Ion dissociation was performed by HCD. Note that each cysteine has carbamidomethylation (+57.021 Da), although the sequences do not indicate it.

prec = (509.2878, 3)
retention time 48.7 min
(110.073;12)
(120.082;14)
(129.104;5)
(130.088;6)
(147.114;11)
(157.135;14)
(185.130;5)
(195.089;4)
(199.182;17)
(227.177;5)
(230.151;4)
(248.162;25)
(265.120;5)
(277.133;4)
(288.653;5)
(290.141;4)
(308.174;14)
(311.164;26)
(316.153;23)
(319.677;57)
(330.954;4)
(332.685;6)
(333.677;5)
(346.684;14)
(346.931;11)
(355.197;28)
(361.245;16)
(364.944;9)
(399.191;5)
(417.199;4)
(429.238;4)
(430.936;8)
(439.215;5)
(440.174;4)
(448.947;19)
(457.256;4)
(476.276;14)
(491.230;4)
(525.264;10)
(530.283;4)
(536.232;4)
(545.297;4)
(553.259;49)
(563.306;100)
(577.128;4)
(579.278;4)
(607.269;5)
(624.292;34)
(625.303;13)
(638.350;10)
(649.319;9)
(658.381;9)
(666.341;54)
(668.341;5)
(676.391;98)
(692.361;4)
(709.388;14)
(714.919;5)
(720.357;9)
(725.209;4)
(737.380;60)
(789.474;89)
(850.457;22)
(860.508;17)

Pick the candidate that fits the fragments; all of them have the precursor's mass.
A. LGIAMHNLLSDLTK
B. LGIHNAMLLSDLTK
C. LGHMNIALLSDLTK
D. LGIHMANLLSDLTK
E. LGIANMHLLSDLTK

C, that is, LGHMNIALLSDLTK. The matched b and y ions number 9 for A, 9 for B, 16 for C, 9 for D and 9 for E.

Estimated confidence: 0.99
Fragment ions: immonium H 110.07, y1-H2O 129.10, y1-NH3 130.09, y1 147.11, int(IA-CO) 157.14, int(IA) 185.13, int(GH) 195.09, int(LL-CO) 199.18, int(LL) 227.18, y2-H2O 230.15, y2 248.16, b5++ 277.13, b3 308.17, int(LSD) 316.15, b6++ 333.68, y3 361.25, int(SDLT) 417.20, int(LLSD) 429.24, b4 439.22, int(GHMN) 440.17, y4 476.28, a5 525.26, b5-NH3 536.23, y5-H2O 545.30, b5 553.26, y5 563.31, a6 638.35, b6-NH3 649.32, y6-H2O 658.38, b6 666.34, y6 676.39, a7 709.39, b7-NH3 720.36, b7 737.38, y7 789.47, b8 850.46, y8 860.51